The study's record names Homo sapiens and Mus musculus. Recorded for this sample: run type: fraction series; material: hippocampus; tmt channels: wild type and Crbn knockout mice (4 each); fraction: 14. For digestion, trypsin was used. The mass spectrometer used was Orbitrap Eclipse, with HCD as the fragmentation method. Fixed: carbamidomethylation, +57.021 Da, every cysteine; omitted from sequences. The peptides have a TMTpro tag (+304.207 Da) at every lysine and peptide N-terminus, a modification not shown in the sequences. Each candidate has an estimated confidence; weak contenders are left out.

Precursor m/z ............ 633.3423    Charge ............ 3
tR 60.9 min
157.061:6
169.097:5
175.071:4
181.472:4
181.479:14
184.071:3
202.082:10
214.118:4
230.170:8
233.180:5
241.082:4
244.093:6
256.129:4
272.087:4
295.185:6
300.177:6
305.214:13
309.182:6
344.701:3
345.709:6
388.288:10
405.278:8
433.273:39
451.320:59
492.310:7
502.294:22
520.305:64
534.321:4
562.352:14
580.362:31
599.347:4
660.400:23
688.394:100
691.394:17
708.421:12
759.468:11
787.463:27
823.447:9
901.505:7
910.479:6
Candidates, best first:
1. QSPAVNSSDQEK: 99%
Modifications: only the fixed ones
Chemical formula: C67[13C]14H134N18[15N]4O29
Precursor error: +0.7 ppm
Explained intensity: 87%
Protein: RAB11-binding protein RELCH (Relch, Q148V7)
Position in protein: 421-432
Taxon: Mus musculus
Neutral mass: 1897.005 Da
Matched peaks:
int SS-H2O: 157.06
int PA: 169.10
int SS: 175.07
int NS-H2O: 184.07
int NS: 202.08
int VN: 214.12
int DQ: 244.09
int SPA: 256.13
whole tag: 305.21
y3-H2O++: 345.71
a1+: 405.28
b1+: 433.27
y1+: 451.32
a2+: 492.31
b2-H2O+: 502.29
b2+: 520.31
y2-H2O+: 562.35
y2+: 580.36
b3-H2O+: 599.35
a4+: 660.40
b4+: 688.39
y3-NH3+: 691.39
y3+: 708.42
a5+: 759.47
b5+: 787.46
y4+: 823.45
b6+: 901.51
y5+: 910.48